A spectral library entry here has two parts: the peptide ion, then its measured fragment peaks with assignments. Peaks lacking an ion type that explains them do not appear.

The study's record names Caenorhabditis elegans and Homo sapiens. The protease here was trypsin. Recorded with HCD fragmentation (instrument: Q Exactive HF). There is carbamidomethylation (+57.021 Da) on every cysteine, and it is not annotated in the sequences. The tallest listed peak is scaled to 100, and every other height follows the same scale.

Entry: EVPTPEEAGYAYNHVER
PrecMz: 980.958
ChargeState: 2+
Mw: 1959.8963
data:
  - [136.075, 11.90, "Y immonium"]
  - [171.113, 40.31, "internal-PT-CO"]
  - [175.119, 35.60, "y1"]
  - [181.097, 9.47, "internal-PT-H2O"]
  - [197.129, 7.71, "internal-VP"]
  - [199.108, 56.40, "internal-PT"]
  - [201.123, 41.36, "a2"]
  - [209.093, 9.77, "internal-PE-H2O"]
  - [227.103, 43.85, "internal-PE"]
  - [229.119, 24.28, "b2"]
  - [304.164, 14.43, "y2"]
  - [356.146, 38.09, "internal-PEE"]
  - [427.181, 14.01, "internal-PEEA"]
  - [540.291, 15.22, "y4"]
  - [645.800, 8.37, "y11-H2O²⁺"]
  - [654.336, 16.60, "y5"]
  - [654.804, 9.14, "y11²⁺"]
  - [758.846, 13.82, "y13-H2O²⁺"]
  - [767.851, 100.00, "y13²⁺"]
  - [817.395, 32.69, "y6"]
  - [818.375, 25.81, "y14²⁺"]
  - [866.898, 19.02, "y15²⁺"]
  - [888.431, 35.18, "y7"]
  - [1051.495, 19.17, "y8"]
  - [1108.520, 60.69, "y9"]
  - [1179.563, 44.92, "y10"]
  - [1308.585, 30.22, "y11"]
  - [1437.628, 13.65, "y12"]
  - [1534.701, 80.86, "y13"]
Estimated confidence: 99%